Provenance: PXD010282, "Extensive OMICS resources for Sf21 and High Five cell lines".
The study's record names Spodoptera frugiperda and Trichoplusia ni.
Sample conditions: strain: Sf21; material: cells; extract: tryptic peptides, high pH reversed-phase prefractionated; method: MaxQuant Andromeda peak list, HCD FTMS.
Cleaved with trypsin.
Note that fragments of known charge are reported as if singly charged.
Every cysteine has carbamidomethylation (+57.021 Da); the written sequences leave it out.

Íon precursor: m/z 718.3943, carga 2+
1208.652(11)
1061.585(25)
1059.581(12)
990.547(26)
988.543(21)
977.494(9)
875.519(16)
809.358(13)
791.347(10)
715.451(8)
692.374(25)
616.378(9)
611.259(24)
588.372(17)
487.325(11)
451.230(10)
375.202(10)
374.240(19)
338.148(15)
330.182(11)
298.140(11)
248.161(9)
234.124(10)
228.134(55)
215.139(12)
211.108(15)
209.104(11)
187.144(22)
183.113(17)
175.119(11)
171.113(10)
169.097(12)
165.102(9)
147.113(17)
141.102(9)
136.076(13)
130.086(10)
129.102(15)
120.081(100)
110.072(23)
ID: LNFADSTVTLGGIK - confident
PTMs: none
Precursor mass error: +1.5 ppm
Matched intensity: 56%
Cleavages seen: 8 of 13
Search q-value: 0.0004
Order not fixed by the main ion series: L1-N2, S6-V8, G11-I13
Fragment matches: 147.11 [y1], 374.24 [y4], 487.33 [y5], 588.37 [y6], 875.52 [y9], 990.55 [y10], 1061.59 [y11], 1208.65 [y12], 228.13 [b2], 375.20 [b3], 129.10 [y1-H2O], 130.09 [y1-NH3], 211.11 [b2-NH3], 171.11 [internal LG], 187.14 [internal TL-CO], 215.14 [internal TL], 120.08 [imm(F)]